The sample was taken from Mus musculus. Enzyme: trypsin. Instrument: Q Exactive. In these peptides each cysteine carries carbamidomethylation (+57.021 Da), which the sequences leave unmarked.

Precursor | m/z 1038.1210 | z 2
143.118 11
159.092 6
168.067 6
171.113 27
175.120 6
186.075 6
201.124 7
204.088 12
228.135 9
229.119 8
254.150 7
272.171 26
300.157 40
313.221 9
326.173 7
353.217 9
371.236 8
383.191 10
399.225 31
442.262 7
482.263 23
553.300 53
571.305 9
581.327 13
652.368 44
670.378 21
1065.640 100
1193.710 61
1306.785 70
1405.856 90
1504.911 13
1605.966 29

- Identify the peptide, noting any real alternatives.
  * AVEVATVVIQPTALQLAVPR - secure, 99%

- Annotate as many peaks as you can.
  175.120: y1, 272.171: y2, 371.236: y3, 1065.640: y10, 1193.710: y11, 1306.785: y12, 1405.856: y13, 1504.911: y14, 1605.966: y15, 171.113: b2, 300.157: b3, 399.225: b4, 571.305: b6, 670.378: b7, 553.300: b6-H2O, 652.368: b7-H2O, 143.118: a2, 201.124: int TV, 229.119: int VE

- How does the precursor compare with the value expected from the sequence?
  Theory gives m/z 1038.1148; the error is then +6.0 ppm.

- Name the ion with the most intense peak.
  Peak m/z 1065.640 -> y10: the last 10 residues (PTALQLAVPR), charge 1+.

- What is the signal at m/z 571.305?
  The peak at m/z 571.305 belongs to b6, i.e. the first 6 residues (AVEVAT), charge 1+.